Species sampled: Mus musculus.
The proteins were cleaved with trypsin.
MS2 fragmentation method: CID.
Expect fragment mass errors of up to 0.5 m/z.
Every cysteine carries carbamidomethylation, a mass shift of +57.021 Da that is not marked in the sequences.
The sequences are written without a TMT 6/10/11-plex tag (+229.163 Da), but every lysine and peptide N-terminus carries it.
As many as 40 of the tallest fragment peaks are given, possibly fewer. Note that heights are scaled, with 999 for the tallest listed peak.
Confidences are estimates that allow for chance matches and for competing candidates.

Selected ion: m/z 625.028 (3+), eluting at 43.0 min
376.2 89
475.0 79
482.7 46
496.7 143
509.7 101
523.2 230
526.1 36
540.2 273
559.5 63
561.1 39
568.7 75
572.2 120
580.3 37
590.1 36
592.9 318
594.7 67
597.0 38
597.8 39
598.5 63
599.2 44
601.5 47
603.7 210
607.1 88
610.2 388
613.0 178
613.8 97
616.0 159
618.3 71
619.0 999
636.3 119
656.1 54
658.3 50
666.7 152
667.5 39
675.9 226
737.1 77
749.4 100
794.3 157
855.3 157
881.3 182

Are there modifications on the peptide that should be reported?
The answer is no.

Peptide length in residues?
13 residues.

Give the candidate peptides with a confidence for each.
LQNAAQHSGTLFK
Est. probability: 0.99
Other candidates: none in contention

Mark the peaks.
376.2  y1
496.7  b7^2
509.7  y7^2
523.2  y2
540.2  b8^2
568.7  b9^2
610.2  b10-H2O^2
618.3  y3-H2O
636.3  y3
656.1  b4
666.7  b11-H2O^2
675.9  b11^2
749.4  b12^2
794.3  y5
855.3  b6
881.3  y6